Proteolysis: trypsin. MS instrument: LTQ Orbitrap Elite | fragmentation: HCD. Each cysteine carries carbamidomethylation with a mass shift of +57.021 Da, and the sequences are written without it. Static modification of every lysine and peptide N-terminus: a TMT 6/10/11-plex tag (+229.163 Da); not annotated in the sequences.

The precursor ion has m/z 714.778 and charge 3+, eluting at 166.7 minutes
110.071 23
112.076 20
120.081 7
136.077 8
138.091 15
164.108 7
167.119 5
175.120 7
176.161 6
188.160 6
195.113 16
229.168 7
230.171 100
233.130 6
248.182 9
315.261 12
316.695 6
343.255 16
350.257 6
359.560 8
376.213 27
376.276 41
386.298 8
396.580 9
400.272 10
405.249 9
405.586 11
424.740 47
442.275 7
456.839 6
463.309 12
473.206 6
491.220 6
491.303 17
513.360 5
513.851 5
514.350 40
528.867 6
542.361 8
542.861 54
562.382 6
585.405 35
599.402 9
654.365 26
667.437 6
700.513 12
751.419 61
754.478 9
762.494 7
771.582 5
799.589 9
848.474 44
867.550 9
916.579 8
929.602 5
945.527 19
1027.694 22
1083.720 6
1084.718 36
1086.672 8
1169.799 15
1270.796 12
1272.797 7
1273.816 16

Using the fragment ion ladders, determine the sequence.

The precursor is at m/z 714.778, its charge is 3+, and its neutral mass is 2141.312 Da.

y ladder, starting at 19.018 for water plus a proton, read from the C-terminus:
y1 376.276: +357.258 = K(+229.16)
y2 491.303: +115.027 = D
y3 654.365: +163.062 = Y
y4 751.419: +97.054 = P
y5 848.474: +97.055 = P
y6 945.527: +97.053 = P
What remains between the final y ion and the whole peptide (MH+)? 1196.79 = an open gap

b series, read from the N-terminus, starting from a proton (1.007):
b1 343.255: +342.248 = L/I with the terminal +229.16
b2 700.513: +357.258 = K(+229.16)
b3 799.589: +99.076 = V
b5 1027.694: +228.105 = a gap that could be D + L/I, or E + V, or M + P, or N + N
b6 1084.718: +57.024 = G

Given the precursor mass, the b ion at 1084.718 and the y ion at 945.527 break bonds that are 113.08 apart: L/I

Combined: LKV<gap 228.105>GLPPPYDK. These steps give only the mass of each gap. Mass does not tell L from I, so L stands for either.

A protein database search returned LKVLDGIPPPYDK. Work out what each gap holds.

228.105 = LD (calculated 228.111)
The peptide's calculated mass is 2141.307 Da.

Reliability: 99%
Identified fragments: y1 at 376.276, y2 at 491.303, y3 at 654.365, y4 at 751.419, y4^2+ at 376.213, y5 at 848.474, y5^2+ at 424.740, y6 at 945.527, b1 at 343.255, b2 at 700.513, b3 at 799.589, b4^2+ at 456.839, b5 at 1027.694, b5^2+ at 514.350, b6 at 1084.718, b6^2+ at 542.861, b7^2+ at 599.402, a1 at 315.261, a3 at 771.582, int(PP-CO) at 167.119, int(PP) at 195.113, int(IPPP) at 405.249, int(PPYD) at 473.206, imm Y at 136.077, cleaved tag at 230.171